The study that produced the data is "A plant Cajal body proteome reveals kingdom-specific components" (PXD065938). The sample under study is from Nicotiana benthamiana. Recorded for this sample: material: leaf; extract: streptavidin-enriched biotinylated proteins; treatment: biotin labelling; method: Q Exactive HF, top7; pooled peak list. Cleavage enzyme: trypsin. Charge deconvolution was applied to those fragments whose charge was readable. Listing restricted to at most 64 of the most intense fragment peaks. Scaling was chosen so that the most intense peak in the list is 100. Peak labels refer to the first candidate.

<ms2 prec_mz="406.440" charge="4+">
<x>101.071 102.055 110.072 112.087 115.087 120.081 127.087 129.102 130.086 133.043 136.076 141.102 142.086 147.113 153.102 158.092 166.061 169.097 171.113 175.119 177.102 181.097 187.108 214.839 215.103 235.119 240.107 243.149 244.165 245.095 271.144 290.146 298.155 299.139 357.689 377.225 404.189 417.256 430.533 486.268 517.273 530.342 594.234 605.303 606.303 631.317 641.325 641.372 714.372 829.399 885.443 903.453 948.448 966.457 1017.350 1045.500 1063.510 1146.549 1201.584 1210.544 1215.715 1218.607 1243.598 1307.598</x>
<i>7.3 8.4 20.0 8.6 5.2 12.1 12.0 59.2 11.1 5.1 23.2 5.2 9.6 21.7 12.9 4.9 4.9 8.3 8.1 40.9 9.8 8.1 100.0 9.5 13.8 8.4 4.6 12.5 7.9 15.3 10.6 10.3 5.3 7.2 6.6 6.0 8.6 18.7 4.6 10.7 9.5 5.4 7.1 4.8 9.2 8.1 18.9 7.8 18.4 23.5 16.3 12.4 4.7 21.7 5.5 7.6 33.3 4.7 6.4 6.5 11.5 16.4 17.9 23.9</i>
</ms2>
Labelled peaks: 147.113 (y1); 244.165 (y2); 171.113 (y3 2+); 714.372 (y6); 357.689 (y6 2+); 829.399 (y7); 966.457 (y8); 1063.510 (y9); 1210.544 (y10); 404.189 (y10 3+); 1307.598 (y11); 215.103 (b2); 129.102 (y1-H2O); 130.086 (y1-NH3); 1146.549 (y10-CH4SO); 1243.598 (y11-CH4SO); 187.108 (a2); 594.234 (int(PM(ox)PHN(deam))); 110.072 (immonium H); 112.087 (immonium R-NH3); 133.043 (immonium C(cam))
Best match: DVTPM(ox)PHN(deam)GC(cam)RPPK
Confidence in the match: 0.85
Other candidates: DVTP(ox)MPHN(deam)GC(cam)RPPK 0.10
Same sequence; the site is what is uncertain.
PTMs: oxidation on M5, deamidation on N8 and carbamidomethylation on C10
Chemical formula: C67H107N21O22S2
Bond coverage: 10 of 13
Protein match: Small ribosomal subunit protein uS11c (rps11, Q3C1M2)
Position in protein: 121-134
Observed mass: 1621.731 Da
Order not shown by the fragments: D1-V2, G9-R11